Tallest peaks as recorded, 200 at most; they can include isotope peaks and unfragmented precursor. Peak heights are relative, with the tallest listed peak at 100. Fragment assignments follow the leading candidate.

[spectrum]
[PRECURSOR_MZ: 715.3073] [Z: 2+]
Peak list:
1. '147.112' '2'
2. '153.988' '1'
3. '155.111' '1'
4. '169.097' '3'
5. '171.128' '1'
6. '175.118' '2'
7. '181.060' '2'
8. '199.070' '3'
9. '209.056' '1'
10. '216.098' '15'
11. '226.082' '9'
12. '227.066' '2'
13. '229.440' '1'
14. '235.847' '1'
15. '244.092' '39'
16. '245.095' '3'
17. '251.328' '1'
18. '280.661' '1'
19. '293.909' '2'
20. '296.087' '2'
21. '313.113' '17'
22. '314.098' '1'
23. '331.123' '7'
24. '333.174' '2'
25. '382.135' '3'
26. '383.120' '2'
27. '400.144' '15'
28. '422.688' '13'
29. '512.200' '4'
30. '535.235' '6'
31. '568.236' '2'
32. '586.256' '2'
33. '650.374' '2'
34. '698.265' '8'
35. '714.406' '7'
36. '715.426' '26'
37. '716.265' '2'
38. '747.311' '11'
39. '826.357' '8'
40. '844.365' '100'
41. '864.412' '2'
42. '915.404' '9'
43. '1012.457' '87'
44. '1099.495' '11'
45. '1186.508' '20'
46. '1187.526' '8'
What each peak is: 147.112 (y(1) +K) | 333.174 (y(3) +AD) | 535.235 (y(5) +SD) | 747.311 (y(7) +PD) | 844.365 (y(8) +P) | 422.688 (y(8)^2) | 915.404 (y(9) +A) | 1012.457 (y(10) +P) | 1099.495 (y(11) +S) | 1186.508 (y(12) +S) | 244.092 (b(2) +NE) | 331.123 (b(3) +S) | 826.357 (y(8)-H2O) | 226.082 (b(2)-H2O) | 227.066 (b(2)-NH3) | 313.113 (b(3)-H2O) | 314.098 (b(3)-NH3) | 400.144 (b(4)-H2O) | 568.236 (b(6)-H2O) | 216.098 (a(2)) | 169.097 (int(PA)) | 512.200 (int(PPDSD)) | 245.095 (b(2) iso1)
Matches: {"NESSPAPPDSDADK": "confident"}
Molecular formula: C57H88N16O27
Error: -0.3 ppm
Intensity explained: 82%
Source protein: Nonsense-mediated mRNA decay factor SMG8 (SMG8, Q8ND04)
Residues: 665-678
Protein's organism: Homo sapiens
Order not fixed by the main ion series: N1-E2, P8-D9, S10-D11, A12-D13

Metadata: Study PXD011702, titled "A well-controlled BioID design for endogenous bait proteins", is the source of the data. The origin of the sample is Homo sapiens. Conditions of this sample: strain: HCT116; material: cells; treatment: doxorubicin and biotin; dose: doxorubicin 1 µM; biotin 50 µM; time: 24 h; medium: McCoy's 5A with dialyzed FBS; extract: streptavidin enrichment of biotinylated proteins. Digestion protease: trypsin. The instrument was Q Exactive. The peak lists were processed by MaxQuant, which moves fragments of known charge to their 1+ m/z.